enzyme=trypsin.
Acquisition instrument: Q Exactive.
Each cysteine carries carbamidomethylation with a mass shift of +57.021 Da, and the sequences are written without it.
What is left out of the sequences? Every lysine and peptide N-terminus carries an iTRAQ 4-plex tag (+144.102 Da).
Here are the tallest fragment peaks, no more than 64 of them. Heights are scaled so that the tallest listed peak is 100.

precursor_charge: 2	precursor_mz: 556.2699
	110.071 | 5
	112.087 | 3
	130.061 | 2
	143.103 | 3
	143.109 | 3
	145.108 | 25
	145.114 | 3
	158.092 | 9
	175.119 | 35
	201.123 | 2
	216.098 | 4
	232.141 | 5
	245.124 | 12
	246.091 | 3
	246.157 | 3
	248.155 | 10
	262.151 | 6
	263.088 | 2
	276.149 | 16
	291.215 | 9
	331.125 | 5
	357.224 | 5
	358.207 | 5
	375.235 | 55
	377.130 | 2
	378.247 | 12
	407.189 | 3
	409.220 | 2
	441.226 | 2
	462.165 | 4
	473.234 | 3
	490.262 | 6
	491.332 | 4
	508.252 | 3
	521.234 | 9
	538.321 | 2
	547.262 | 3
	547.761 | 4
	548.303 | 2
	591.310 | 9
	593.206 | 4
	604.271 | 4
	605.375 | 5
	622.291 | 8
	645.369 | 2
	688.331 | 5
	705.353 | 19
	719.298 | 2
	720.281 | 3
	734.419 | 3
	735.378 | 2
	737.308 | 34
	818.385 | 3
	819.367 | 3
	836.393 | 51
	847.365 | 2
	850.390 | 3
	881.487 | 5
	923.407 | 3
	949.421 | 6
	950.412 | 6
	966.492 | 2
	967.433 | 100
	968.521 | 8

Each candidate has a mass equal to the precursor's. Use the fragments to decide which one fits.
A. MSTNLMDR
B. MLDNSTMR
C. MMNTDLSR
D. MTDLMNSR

C, sequence MMNTDLSR.

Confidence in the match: 0.99
Marked peaks:
375.235,y3
836.393,y7
175.119,y1
737.308,b5
145.108,cleaved tag
705.353,y6
276.149,b1
245.124,y2-17
248.155,a1
591.310,y5
158.092,y1-17
521.234,b3
262.151,y2
490.262,y4
688.331,y6-17
357.224,y3-18
331.125,int. NTD
358.207,y3-17
604.271,b4-18
216.098,int. NT
462.165,int. MNTD
547.761,prec-17^2+
407.189,b2
850.390,b6
819.367,y7-17
818.385,y7-18
547.262,prec-18^2+
112.087,Imm-R-17
246.091,int. MN
720.281,b5-17
473.234,y4-17
719.298,b5-18
201.123,int. LS